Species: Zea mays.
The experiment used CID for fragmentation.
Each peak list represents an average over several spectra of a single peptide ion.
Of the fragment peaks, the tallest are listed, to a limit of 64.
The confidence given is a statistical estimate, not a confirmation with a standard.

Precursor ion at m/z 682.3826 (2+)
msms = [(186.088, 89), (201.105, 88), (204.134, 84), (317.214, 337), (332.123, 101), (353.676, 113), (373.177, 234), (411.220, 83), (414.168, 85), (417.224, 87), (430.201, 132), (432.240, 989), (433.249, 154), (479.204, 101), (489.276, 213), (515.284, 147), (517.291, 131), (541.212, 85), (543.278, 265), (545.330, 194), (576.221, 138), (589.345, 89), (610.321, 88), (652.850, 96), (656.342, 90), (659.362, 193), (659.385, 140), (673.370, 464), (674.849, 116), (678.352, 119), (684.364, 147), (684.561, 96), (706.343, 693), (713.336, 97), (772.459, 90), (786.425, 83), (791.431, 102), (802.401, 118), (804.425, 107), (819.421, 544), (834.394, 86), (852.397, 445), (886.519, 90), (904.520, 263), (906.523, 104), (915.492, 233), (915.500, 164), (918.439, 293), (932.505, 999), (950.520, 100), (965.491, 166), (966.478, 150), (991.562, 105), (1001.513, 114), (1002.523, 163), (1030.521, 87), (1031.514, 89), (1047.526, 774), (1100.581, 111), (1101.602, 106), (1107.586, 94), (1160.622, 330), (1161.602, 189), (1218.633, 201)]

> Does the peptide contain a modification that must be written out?
Yes, the following: deamidation on N9.

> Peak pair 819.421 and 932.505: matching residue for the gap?
It works out to 113.084, which fits leucine or isoleucine (L/I) (residue mass 113.084).

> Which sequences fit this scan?
#1 RTDGIYIIN(deam)LGK: high, 99%

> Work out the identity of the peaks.
m/z 204.134: y2
m/z 317.214: y3
m/z 353.676: b6++
m/z 373.177: b3
m/z 430.201: b4
m/z 432.240: y4
m/z 433.249: y4 iso1
m/z 515.284: a5
m/z 543.278: b5
m/z 545.330: y5
m/z 673.370: p-H2O++
m/z 678.352: a6
m/z 706.343: b6
m/z 791.431: a7
m/z 802.401: b7-NH3
m/z 804.425: y7-NH3
m/z 819.421: b7
m/z 904.520: a8
m/z 915.492: b8-NH3
m/z 932.505: b8
m/z 991.562: y9
m/z 1030.521: b9-NH3
m/z 1031.514: b9-NH3 iso1
m/z 1047.526: b9
m/z 1160.622: b10

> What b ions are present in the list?
b3, b4, b5, b6, b7, b8, b9 and b10.

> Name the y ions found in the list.
y2, y3, y4, y5 and y9.

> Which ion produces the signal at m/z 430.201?
mz=430.201; ion=b4; description=the first 4 residues (RTDG), charge 1+